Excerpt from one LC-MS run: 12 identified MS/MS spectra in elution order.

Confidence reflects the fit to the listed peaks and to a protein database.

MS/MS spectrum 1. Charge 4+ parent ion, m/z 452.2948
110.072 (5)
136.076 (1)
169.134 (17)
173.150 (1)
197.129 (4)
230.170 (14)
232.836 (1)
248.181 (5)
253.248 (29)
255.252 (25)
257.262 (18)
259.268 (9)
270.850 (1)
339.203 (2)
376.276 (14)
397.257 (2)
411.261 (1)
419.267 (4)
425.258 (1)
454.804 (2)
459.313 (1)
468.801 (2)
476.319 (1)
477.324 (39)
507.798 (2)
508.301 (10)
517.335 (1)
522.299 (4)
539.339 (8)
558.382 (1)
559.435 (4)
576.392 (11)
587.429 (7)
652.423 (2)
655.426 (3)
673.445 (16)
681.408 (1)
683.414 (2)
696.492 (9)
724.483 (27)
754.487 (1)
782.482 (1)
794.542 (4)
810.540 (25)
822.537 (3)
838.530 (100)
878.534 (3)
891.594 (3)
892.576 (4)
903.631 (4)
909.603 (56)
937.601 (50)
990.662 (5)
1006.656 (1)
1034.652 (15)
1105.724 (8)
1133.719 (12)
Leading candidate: (tmt)-K(tmt)HNVPVPVTK(tmt), 99%
Mods: a TMT 6/10/11-plex tag on the N-terminus, a TMT 6/10/11-plex tag on K1 and a TMT 6/10/11-plex tag on K10
Monoisotopic mass: 1805.1496 Da
Peaks accounted for:
838.530: b3
909.603: a4
937.601: b4
477.324: y2
724.483: b2
810.540: a3
169.134: VP-CO internal
673.445: y4
1034.652: b5
230.170: whole tag
376.276: y1
1133.719: b6
576.392: y3
696.492: a2
1105.724: a6
587.429: b1
110.072: imm. H
559.435: a1
197.129: VP internal
1006.656: a5
558.382: y3-H2O
459.313: y2-H2O

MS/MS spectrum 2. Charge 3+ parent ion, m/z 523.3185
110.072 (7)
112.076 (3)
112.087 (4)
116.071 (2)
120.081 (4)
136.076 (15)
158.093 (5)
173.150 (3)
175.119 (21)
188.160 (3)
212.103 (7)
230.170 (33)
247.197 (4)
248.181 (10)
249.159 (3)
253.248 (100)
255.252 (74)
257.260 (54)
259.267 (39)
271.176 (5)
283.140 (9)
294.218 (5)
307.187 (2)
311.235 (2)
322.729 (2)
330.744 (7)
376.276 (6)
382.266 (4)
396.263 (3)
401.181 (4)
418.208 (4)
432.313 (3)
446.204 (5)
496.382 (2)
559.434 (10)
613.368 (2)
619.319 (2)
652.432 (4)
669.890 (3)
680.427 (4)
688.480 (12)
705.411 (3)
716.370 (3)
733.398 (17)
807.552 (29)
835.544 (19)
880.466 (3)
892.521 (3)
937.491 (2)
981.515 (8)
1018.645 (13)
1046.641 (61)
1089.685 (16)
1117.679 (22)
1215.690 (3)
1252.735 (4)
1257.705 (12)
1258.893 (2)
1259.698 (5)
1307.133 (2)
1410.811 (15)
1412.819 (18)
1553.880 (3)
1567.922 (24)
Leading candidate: (tmt)-K(tmt)TFPNAYIR, 99%
Mods: a TMT 6/10/11-plex tag on the N-terminus and a TMT 6/10/11-plex tag on K1
Monoisotopic mass: 1566.9288 Da
Protein: Ribulose bisphosphate carboxylase small subunit (KIW84_040443, A0A9D4X7I8)
Protein's organism: Pisum sativum
Peaks accounted for:
1046.641: b5
230.170: whole tag
807.552: a3
1117.679: b6
175.119: y1
835.544: b3
733.398: y6
1089.685: a6
136.076: imm. Y
1018.645: a5
688.480: b2
559.434: a1
283.140: PNA internal
981.515: y8
294.218: b1++
446.204: PNAY internal
271.176: y2-NH3
158.093: y1-NH3
120.081: imm. F
112.087: imm. R-NH3
880.466: y7
716.370: y6-NH3
619.319: y5-NH3

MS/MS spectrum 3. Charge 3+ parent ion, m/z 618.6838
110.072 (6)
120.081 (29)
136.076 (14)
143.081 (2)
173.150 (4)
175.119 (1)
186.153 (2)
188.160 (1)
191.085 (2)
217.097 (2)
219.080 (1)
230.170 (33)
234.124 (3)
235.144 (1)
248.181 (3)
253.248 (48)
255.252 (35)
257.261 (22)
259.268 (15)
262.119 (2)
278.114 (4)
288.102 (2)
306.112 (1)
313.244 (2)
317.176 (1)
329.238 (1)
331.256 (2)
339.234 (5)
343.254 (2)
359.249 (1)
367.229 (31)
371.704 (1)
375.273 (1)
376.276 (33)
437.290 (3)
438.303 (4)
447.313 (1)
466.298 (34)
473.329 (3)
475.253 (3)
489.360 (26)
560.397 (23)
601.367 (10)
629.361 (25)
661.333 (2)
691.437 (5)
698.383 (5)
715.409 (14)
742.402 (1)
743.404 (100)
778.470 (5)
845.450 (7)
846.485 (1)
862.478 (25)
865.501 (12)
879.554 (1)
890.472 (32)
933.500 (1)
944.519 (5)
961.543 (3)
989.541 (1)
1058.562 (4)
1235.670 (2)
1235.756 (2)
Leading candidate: (tmt)-HVYNFVSSMALK(tmt), 99%
Mods: a TMT 6/10/11-plex tag on the N-terminus and a TMT 6/10/11-plex tag on K12
Monoisotopic mass: 1853.0275 Da
Peaks accounted for:
743.404: b4
466.298: b2
376.276: y1
230.170: whole tag
890.472: b5
367.229: b1
120.081: imm. F
489.360: y2
629.361: b3
862.478: a5
560.397: y3
136.076: imm. Y
715.409: a4
865.501: y6
601.367: a3
110.072: imm. H
339.234: a1
778.470: y5
691.437: y4
278.114: YN internal
438.303: a2
1058.562: b7-H2O
961.543: a6
234.124: NF-CO internal
288.102: SSM-H2O internal
262.119: NF internal
191.085: SM-CO internal
219.080: SM internal
359.249: y1-NH3
306.112: SSM internal
989.541: b6

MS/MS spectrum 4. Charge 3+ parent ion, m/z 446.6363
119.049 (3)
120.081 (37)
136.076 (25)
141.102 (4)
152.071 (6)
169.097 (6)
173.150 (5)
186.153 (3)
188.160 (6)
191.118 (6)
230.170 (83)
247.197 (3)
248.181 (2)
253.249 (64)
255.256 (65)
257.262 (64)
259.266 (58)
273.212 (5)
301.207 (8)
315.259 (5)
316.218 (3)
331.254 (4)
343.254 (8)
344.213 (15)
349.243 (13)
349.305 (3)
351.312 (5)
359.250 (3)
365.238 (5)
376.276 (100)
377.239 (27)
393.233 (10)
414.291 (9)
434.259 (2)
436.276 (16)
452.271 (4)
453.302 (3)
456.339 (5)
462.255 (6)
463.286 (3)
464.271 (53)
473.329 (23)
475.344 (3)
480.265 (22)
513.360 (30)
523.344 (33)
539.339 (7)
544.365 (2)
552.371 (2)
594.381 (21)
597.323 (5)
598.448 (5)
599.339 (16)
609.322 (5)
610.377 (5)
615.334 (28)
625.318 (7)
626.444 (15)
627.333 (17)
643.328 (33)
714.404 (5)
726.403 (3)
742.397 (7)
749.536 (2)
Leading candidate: (tmt)-IIGIPAAPK(tmt), 99%
Mods: a TMT 6/10/11-plex tag on the N-terminus and a TMT 6/10/11-plex tag on K9
Monoisotopic mass: 1336.8848 Da
Peaks accounted for:
376.276: y1
230.170: whole tag
513.360: b3
473.329: y2
626.444: b4
343.254: b1
598.448: a4
456.339: b2
315.259: a1
359.250: y1-NH3
544.365: y3

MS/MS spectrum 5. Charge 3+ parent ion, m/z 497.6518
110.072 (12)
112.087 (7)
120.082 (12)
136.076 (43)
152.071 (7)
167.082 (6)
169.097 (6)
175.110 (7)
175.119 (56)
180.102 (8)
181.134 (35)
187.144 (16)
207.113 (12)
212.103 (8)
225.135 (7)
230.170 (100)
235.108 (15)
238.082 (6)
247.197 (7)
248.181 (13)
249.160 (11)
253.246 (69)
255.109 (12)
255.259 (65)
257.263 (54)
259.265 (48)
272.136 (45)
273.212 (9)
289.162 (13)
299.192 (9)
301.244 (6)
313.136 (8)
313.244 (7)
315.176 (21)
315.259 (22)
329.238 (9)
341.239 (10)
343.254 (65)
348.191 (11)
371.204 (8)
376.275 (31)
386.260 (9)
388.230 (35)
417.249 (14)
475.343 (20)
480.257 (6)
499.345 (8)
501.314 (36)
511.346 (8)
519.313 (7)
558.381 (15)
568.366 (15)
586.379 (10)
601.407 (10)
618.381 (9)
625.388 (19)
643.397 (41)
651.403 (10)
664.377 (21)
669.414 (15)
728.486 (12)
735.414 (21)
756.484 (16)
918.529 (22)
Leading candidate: (tmt)-VGLSGILM(ox)VK(tmt), 90%
Mods: a TMT 6/10/11-plex tag on the N-terminus, oxidation on M8 and a TMT 6/10/11-plex tag on K10
Monoisotopic mass: 1489.9308 Da
Protein: Amine oxidase (KIW84_053182, A0A9D4WPS3)
Protein's organism: Pisum sativum
Peaks accounted for:
230.170: whole tag
643.397: b5
376.275: y1
475.343: y2
625.388: b5-H2O
756.484: b6
568.366: b4-H2O
558.381: a4
728.486: a6
586.379: b4
386.260: b2
329.238: b1
499.345: b3
301.244: a1

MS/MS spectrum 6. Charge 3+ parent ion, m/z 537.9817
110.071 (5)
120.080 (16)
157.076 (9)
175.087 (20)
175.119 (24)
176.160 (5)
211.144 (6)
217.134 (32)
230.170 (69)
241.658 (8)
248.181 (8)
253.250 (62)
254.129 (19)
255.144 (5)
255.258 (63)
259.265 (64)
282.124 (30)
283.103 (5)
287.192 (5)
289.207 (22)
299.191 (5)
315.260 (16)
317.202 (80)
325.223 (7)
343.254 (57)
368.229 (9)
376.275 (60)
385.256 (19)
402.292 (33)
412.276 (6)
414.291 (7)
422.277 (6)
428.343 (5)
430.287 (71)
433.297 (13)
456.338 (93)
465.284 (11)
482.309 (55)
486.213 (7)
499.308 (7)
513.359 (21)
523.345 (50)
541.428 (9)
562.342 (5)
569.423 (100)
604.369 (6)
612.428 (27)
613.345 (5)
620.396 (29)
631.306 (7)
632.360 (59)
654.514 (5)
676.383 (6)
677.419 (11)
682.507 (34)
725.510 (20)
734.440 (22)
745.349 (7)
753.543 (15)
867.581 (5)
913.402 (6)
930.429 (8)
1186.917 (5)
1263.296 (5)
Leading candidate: [+229.1629]-LIIIANNC[+45.9877]PPLR, 90%
Peaks accounted for:
569.423: b3
456.338: b2
230.170: whole tag
343.254: b1
482.309: y4
682.507: b4
175.119: y1
385.256: y3
315.260: a1
753.543: b5
465.284: y4-NH3
368.229: y3-NH3
541.428: a3
241.658: y4++
930.429: y8
631.306: y5
745.349: y6
913.402: y8-NH3
867.581: b6
654.514: a4
428.343: a2

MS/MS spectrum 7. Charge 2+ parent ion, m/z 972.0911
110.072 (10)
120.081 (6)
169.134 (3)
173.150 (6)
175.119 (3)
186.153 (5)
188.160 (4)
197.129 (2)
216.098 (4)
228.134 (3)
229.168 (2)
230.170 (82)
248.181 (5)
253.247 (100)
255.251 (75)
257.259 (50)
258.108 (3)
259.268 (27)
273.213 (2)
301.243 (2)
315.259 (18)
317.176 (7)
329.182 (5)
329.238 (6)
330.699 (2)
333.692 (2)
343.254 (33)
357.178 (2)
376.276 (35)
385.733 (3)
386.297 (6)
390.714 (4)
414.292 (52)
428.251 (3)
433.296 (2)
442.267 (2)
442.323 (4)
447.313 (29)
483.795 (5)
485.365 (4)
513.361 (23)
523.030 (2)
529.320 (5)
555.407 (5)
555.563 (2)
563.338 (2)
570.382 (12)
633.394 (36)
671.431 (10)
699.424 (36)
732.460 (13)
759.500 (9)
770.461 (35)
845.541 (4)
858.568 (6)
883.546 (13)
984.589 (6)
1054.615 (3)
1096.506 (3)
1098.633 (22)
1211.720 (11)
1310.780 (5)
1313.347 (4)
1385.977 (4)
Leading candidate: (tmt)-LAVGEALTNLVWAK(tmt), 99%
Mods: a TMT 6/10/11-plex tag on the N-terminus and a TMT 6/10/11-plex tag on K14
Monoisotopic mass: 1942.1657 Da
Protein: phosphoribosylformylglycinamidine synthase (KIW84_070666, A0A9D4VG90)
Protein's organism: Pisum sativum
Peaks accounted for:
230.170: whole tag
414.292: b2
633.394: y3
699.424: b5
770.461: b6
376.276: y1
343.254: b1
447.313: y2
513.361: b3
1098.633: b9
315.259: a1
883.546: b7
732.460: y4
570.382: b4
1211.720: b10
671.431: a5
984.589: b8
386.297: a2
1310.780: b11
329.182: LTN internal
485.365: a3
216.098: TN internal
845.541: y5
258.108: GEA internal
428.251: TNLV internal
228.134: NL internal
357.178: AVGE internal
442.267: LTNL internal

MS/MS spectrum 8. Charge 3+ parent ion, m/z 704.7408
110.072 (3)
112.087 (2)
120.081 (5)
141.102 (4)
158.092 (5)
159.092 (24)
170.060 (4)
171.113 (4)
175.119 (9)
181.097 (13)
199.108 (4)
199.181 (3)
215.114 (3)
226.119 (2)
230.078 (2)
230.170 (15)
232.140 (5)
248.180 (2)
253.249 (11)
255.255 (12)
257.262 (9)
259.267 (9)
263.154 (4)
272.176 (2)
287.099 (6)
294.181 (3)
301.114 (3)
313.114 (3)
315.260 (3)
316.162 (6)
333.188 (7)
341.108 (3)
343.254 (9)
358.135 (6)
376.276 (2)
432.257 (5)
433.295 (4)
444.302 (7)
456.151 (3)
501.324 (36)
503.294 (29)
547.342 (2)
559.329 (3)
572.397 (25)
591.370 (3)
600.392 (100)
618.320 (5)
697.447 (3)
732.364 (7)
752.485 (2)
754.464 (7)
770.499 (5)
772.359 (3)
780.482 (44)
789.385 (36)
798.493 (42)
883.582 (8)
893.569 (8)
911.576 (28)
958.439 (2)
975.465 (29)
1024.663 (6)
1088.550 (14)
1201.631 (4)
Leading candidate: (tmt)-LTGVPTLILWGNDAVTGR, 99%
Mods: a TMT 6/10/11-plex tag on the N-terminus
Monoisotopic mass: 2111.1942 Da
Protein: Thioredoxin-like protein Clot (KIW84_055715, A0A9D4WYL1)
Protein's organism: Pisum sativum
Peaks accounted for:
600.392: b4
780.482: b6-H2O
798.493: b6
789.385: y8
501.324: b3
503.294: y5
975.465: y9
911.576: b7
572.397: a4
159.092: imm. W
230.170: whole tag
1088.550: y10
181.097: PT-H2O internal
343.254: b1
175.119: y1
883.582: a7
893.569: b7-H2O
333.188: y3
732.364: y7
444.302: b2
1024.663: b8
287.099: GND internal
316.162: y3-NH3
358.135: GNDA internal
618.320: y6
770.499: a6
158.092: y1-NH3
232.140: y2
432.257: y4
199.108: PT internal
171.113: AV internal
1201.631: y11
301.114: NDA internal
215.114: y2-NH3
772.359: y8-NH3
697.447: b5
315.260: a1
230.078: ND internal
958.439: y9-NH3
112.087: imm. R-NH3

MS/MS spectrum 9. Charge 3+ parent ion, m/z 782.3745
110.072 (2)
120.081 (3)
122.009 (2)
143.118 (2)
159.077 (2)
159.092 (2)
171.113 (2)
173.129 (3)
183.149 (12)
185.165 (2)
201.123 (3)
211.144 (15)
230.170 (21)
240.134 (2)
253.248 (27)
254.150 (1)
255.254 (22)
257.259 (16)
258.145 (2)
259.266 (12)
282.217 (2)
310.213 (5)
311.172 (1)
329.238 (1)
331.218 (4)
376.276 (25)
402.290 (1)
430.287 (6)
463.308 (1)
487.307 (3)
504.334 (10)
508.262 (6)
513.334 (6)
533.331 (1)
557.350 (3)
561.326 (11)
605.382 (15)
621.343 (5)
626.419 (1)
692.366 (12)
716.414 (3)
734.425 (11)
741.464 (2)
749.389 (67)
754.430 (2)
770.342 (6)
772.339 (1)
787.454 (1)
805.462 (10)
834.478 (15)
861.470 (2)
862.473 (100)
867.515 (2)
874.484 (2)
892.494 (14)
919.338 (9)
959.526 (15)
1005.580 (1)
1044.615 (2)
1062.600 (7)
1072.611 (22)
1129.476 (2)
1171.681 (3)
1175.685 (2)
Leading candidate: [+229.1629]-YDIC[+45.9877]C[+45.9877]PIMSAWDLHK[+229.1629], 90%
Protein: Proline iminopeptidase (KIW84_015630, A0A9D5H0P7)
Protein's organism: Pisum sativum
Peaks accounted for:
376.276: y1
230.170: whole tag
919.338: b5
770.342: b4
508.262: b2
513.334: y2
621.343: b3
159.092: imm. W
1129.476: b7
110.072: imm. H
626.419: y3
Apparently also in the isolation window: (tmt)-TVMMGLPLVLGISAETQK(tmt) [z=3] - b2 430.287, y2 504.334, b3 561.326, y3 605.382, b4 692.366, y4 734.425, b5 749.389, y5 805.462, b6 862.473, y6 892.494, b7 959.526, y7 1005.580, y8 1062.600, b8 1072.611, b9 1171.681, y9 1175.685

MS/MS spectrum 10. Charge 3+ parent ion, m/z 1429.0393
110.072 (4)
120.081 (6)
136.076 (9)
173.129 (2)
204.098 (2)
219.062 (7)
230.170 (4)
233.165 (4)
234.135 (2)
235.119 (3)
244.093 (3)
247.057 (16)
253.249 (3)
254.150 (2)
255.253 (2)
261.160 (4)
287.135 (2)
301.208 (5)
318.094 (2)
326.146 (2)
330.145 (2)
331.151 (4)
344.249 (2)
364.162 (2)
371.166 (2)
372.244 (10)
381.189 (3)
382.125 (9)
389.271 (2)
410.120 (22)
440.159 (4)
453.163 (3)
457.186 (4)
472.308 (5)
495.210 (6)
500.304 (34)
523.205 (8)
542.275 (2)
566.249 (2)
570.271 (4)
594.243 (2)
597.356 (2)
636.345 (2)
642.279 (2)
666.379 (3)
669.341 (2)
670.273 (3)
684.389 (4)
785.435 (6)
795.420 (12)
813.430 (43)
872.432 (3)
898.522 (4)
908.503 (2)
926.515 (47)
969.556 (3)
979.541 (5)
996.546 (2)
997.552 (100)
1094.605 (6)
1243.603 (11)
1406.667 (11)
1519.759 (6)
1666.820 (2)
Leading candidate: [+229.1629]-AAQPSEIAPC[+45.9877]YLFLASLQDSSYFTGQVLHPNGGMIVNA, 90%
Protein: NADPH-dependent aldehyde reductase 1 (KIW84_040221, A0A9D4X4R2)
Protein's organism: Pisum sativum
Peaks accounted for:
997.552: b8
926.515: b7
813.430: b6
500.304: b3
410.120: PC[+45.9877]Y internal
247.057: PC[+45.9877] internal
795.420: b6-H2O
1406.667: b11
1243.603: b10
372.244: b2
136.076: imm. Y
523.205: PC[+45.9877]YL internal
219.062: PC[+45.9877]-CO internal
785.435: a6
1519.759: b12
1094.605: b9
120.081: imm. F
979.541: b8-H2O
472.308: a3
301.208: b1
684.389: b5
457.186: PNGGM internal
898.522: a7
570.271: PNGGMI internal
261.160: LF internal
110.072: imm. H
230.170: whole tag
233.165: LF-CO internal
872.432: y9
670.273: PC[+45.9877]YLF internal
666.379: b5-H2O
453.163: DSSY internal
969.556: a8
235.119: HP internal
244.093: QD internal
597.356: b4
204.098: y2
318.094: APC[+45.9877] internal
287.135: TGQ internal
908.503: b7-H2O
326.146: PNGG internal
344.249: a2
1666.820: b13

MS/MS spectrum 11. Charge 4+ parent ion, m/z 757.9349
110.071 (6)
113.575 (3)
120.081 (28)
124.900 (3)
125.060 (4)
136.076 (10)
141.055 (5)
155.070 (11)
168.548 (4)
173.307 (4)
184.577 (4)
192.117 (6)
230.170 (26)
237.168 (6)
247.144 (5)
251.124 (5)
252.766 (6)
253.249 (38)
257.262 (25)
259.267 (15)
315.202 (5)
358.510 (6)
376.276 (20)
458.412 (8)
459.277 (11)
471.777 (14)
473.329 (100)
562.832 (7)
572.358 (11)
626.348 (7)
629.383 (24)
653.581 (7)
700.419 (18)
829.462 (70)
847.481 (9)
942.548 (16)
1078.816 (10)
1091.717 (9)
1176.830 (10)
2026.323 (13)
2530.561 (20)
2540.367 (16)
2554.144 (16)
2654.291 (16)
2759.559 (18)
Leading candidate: (tmt)-GTALGAEIIGTFVLVYTVFSATDPK(tmt), 90%
Mods: a TMT 6/10/11-plex tag on the N-terminus and a TMT 6/10/11-plex tag on K25
Monoisotopic mass: 3027.6938 Da
Peaks accounted for:
473.329: y2
829.462: b7
120.081: imm. F
230.170: whole tag
629.383: b5
376.276: y1
700.419: b6
942.548: b8
459.277: b3
572.358: b4
136.076: imm. Y
847.481: y6
237.168: y2++
247.144: FV internal

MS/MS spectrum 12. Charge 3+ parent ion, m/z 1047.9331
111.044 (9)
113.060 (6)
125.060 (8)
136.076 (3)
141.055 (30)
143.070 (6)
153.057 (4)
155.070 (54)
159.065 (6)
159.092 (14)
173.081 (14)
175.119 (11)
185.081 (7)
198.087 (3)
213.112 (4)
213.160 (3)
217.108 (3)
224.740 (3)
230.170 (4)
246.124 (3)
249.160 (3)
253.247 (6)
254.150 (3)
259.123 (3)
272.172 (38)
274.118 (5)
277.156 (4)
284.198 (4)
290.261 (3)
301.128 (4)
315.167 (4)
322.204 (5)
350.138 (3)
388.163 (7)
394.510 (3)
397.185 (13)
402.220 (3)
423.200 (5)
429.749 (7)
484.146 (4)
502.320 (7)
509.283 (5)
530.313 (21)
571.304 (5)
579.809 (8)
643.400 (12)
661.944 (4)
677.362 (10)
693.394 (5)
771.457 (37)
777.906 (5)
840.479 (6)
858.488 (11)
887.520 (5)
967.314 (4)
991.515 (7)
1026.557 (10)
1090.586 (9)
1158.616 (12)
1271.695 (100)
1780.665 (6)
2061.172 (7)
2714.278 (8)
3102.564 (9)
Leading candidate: (tmt)-SGGVLQSWNLLASLLAVLVNSIYLEPR, 90%
Mods: a TMT 6/10/11-plex tag on the N-terminus
Monoisotopic mass: 3140.7801 Da
Protein: TMEM205-like domain-containing protein (KIW84_074683, A0A9D4ZYX6)
Protein's organism: Pisum sativum
Peaks accounted for:
1271.695: b10
272.172: y2
771.457: b6
530.313: b4
159.092: imm. W
643.400: b5
1158.616: b9
175.119: y1
858.488: b7
677.362: y5
1026.557: b8-H2O
1090.586: y9
991.515: y8
502.320: a4
388.163: SWN internal
840.479: b7-H2O
274.118: SW internal
315.167: NSI internal
230.170: whole tag
284.198: LAV internal
301.128: WN internal
277.156: IY internal
246.124: SW-CO internal
249.160: IY-CO internal
213.160: VL internal
136.076: imm. Y

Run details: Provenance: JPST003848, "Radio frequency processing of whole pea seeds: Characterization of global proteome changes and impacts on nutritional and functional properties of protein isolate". Derived from Lathyrus oleraceus subsp. oleraceus. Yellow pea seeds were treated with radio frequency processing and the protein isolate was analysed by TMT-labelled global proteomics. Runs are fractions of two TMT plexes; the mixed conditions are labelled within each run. Experimental condition: material: seed protein isolate. The protein sample was treated with trypsin for digestion. Tandem mass spectra were obtained on Q Exactive.